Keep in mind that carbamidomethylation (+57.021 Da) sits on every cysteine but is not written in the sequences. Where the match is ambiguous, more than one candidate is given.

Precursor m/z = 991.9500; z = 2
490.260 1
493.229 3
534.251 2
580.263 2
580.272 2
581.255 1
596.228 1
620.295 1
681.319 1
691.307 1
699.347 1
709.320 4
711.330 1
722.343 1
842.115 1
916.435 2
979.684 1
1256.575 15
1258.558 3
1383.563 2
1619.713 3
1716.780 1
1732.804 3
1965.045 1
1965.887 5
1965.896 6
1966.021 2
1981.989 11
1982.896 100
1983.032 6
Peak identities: 490.260 -> y5; 722.343 -> y7 +TM; 916.435 -> y9 +GH; 1256.575 -> y12 +PNQ(+0.98); 1619.713 -> y15 +Q(+0.98)SF; 1732.804 -> y16 +I; 493.229 -> b4; 580.263 -> b5 +S; 709.320 -> b6-H2O; 1982.896 -> p
Likeliest peptide: SYIQ(+0.98)SFPNQ(+0.98)GHTMNASAK
Conf.: 55%
Next best: SYIQ(+0.98)SFPN(+0.98)QGHTMNASAK, probability 35%
Positional isomers that this scan does not fully resolve.
Precursor neutral mass: 1981.885 Da

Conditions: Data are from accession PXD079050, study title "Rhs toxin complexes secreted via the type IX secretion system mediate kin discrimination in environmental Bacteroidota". In terms of species, the sample is from Chryseobacterium nematophagum. The sample: material: culture supernatant (secreted proteins); genotype: wild type; time: overnight culture; extract: TCA precipitation. Proteolytic enzyme: trypsin. Measured on timsTOF HT.